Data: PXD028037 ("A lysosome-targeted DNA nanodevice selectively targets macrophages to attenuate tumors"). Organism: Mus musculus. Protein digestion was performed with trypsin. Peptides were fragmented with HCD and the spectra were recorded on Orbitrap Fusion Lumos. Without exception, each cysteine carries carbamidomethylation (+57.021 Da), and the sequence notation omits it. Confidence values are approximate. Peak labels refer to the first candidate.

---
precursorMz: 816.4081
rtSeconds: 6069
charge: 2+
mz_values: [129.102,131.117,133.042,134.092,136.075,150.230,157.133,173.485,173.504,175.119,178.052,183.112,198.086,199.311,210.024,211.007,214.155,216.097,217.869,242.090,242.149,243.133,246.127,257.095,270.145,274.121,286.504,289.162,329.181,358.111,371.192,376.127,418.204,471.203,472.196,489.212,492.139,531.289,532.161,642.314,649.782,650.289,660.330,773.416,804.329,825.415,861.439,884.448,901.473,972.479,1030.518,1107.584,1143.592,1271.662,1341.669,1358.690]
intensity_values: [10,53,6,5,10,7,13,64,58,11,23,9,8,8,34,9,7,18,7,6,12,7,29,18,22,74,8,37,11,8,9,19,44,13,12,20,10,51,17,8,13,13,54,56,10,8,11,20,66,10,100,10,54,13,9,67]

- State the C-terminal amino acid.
  Arginine (R).

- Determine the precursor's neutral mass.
  1630.802 Da, i.e. (m/z − 1.00728) × 2.

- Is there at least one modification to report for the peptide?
  No, nothing to report.

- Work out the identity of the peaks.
  y1 +R 175.119, y2 +N 289.162, y3 +E 418.204, y4 +L 531.289, y5 +E 660.330, y6 +L 773.416, y7 +Q 901.473, y8 +E 1030.518, y9 +L 1143.592, y10 +Q 1271.662, y11 +S 1358.690, b2 +LC 274.121, b4 +SQ 489.212, b8 972.479, y5-H2O 642.314, y7-NH3 884.448, y11-NH3 1341.669, b4-H2O 471.203, a2 246.127, internal SQ-H2O 198.086, internal QL-CO 214.155, internal SQ 216.097, internal QL 242.149, internal LE 243.133, internal SQL 329.181, internal QLE 371.192, internal CSQ 376.127, imm. C(cam) 133.042

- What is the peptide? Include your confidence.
  LCSQLEQLELENR (0.99)

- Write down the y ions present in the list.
  y1, y2, y3, y4, y5, y6, y7, y8, y9, y10 and y11.

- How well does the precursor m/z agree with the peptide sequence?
  The error is +1.9 ppm, given a calculated m/z of 816.4065.

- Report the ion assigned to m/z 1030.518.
  At m/z 1030.518: y8, corresponding to the last 8 residues (EQLELENR), charge 1+.